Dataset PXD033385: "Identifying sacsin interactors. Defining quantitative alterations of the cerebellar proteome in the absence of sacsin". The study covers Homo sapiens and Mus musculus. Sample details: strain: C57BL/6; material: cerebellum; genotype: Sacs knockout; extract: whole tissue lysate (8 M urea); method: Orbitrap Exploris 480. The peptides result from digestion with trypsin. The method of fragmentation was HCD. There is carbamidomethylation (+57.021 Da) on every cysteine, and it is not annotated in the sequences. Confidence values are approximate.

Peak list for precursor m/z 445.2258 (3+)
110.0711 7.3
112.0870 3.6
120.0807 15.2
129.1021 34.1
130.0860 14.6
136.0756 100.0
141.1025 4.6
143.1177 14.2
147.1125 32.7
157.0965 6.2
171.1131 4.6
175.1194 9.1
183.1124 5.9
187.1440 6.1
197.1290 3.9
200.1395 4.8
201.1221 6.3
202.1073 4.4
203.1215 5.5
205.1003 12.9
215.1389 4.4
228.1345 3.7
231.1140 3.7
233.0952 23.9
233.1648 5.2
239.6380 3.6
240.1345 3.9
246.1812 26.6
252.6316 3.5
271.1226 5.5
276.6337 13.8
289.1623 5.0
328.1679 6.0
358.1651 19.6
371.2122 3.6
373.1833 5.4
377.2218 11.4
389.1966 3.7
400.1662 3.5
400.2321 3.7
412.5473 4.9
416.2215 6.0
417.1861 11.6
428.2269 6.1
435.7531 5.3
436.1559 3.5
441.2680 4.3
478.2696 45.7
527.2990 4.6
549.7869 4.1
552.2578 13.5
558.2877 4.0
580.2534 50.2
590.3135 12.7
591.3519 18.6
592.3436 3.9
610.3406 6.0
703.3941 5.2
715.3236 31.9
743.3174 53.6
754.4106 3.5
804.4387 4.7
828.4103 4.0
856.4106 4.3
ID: MREYYITMVK - 99%
Elemental formula: C60H96N14O16S2
Monoisotopic mass: 1332.6570 Da
Precursor error: -1.1 ppm
Order not fixed by the main ion series: M1-E3
Assignments: immonium R-NH3 112.0870; y1-H2O 129.1021; y1-NH3 130.0860; immonium Y 136.0756; y1 147.1125; internal IT-CO 187.1440; internal IT-H2O 197.1290; internal MV-CO 203.1215; internal TM-CO 205.1003; internal IT 215.1389; internal MV 231.1140; internal TM 233.0952; y4++ 239.6380; y2 246.1812; b2-NH3 271.1226; y3 377.2218; a3 389.1966; b3-NH3 400.1662; b3 417.1861; y4 478.2696; a4 552.2578; b4 580.2534; y5 591.3519; a5 715.3236; b5 743.3174; y6 754.4106